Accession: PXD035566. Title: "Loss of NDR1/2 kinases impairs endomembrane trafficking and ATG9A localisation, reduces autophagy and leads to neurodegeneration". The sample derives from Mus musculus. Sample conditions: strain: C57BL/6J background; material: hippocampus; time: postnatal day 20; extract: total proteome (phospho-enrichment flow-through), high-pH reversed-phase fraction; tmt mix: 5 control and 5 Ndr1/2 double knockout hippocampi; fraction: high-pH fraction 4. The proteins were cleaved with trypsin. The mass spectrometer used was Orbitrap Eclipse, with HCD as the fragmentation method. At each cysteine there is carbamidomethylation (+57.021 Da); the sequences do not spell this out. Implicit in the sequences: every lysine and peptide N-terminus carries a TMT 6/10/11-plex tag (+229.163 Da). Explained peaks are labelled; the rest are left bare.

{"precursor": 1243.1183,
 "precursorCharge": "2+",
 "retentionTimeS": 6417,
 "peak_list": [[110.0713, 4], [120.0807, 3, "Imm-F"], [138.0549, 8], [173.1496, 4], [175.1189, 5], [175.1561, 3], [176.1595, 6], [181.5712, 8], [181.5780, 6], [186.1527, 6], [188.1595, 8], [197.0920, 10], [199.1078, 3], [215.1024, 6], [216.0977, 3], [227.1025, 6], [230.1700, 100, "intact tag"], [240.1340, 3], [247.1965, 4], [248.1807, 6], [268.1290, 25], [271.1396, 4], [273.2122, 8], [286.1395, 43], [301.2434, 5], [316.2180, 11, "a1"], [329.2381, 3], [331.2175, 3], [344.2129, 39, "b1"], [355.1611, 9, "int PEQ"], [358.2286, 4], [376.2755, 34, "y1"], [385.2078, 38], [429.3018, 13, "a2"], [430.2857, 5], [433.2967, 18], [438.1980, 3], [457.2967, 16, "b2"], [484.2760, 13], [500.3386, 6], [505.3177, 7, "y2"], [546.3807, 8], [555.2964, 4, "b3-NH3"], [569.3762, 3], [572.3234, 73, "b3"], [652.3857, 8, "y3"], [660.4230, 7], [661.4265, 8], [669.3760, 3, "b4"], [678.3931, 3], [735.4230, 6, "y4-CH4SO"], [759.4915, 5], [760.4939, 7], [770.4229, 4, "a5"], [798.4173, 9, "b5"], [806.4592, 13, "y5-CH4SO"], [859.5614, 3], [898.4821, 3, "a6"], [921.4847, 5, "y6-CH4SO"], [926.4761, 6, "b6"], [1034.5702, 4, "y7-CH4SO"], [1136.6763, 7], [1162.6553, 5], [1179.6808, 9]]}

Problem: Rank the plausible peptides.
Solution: NLDPEQM[+15.9949]SQVLDAM[+15.9949]FEK
Confidence: very strong, 99%

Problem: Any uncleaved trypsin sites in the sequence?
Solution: No.

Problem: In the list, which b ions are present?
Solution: b1, b2, b3, b4, b5 and b6.